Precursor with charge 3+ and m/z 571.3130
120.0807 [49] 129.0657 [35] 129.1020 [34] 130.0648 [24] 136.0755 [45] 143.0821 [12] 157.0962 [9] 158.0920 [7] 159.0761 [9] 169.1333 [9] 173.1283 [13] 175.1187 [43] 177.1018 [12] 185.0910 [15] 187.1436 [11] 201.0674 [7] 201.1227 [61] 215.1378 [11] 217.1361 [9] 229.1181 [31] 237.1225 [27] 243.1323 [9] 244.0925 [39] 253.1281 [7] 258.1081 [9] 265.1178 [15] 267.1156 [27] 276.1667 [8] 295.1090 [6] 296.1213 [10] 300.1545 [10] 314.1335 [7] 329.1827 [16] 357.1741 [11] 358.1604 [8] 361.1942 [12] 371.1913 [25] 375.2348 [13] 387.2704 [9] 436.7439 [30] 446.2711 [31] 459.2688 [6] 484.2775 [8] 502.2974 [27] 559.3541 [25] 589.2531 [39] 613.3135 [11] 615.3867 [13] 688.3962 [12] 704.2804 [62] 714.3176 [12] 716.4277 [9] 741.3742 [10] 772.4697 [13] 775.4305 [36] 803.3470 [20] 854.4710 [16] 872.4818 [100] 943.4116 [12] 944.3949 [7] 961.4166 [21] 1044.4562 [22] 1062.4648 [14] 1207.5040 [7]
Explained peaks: 175.1187: y1, 276.1667: y2, 375.2348: y3, 446.2711: y4, 559.3541: y5, 688.3962: y6, 775.4305: y7, 872.4818: y8, 436.7439: y8++, 143.0821: b2, 371.1913: b4, 484.2775: b5, 613.3135: b6, 741.3742: b7, 158.0920: y1-NH3, 854.4710: y8-H2O, 296.1213: int. PSE-H2O, 300.1545: int. ALD, 314.1335: int. PSE, 357.1741: int. EQV, 358.1604: int. DLE
First choice: AALDLEQVPSELAVTR, near certain
Calculated monoisotopic mass: 1710.9152 Da | Precursor error: +1.1 ppm | Share of listed intensity explained: 34% | Bonds covered: 13 of 15 | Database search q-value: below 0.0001 | Measured neutral mass: 1710.917 Da | Order taken from the database: L3-D4

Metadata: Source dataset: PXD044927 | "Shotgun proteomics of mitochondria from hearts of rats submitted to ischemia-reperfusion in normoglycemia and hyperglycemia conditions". Species of origin: Rattus norvegicus. Conditions of this sample: material: cardiac mitochondria; treatment: ex vivo ischemia-reperfusion; medium: hyperglycemic Krebs-Henseleit buffer. Proteins were proteolysed with trypsin. The data come from Q Exactive HF.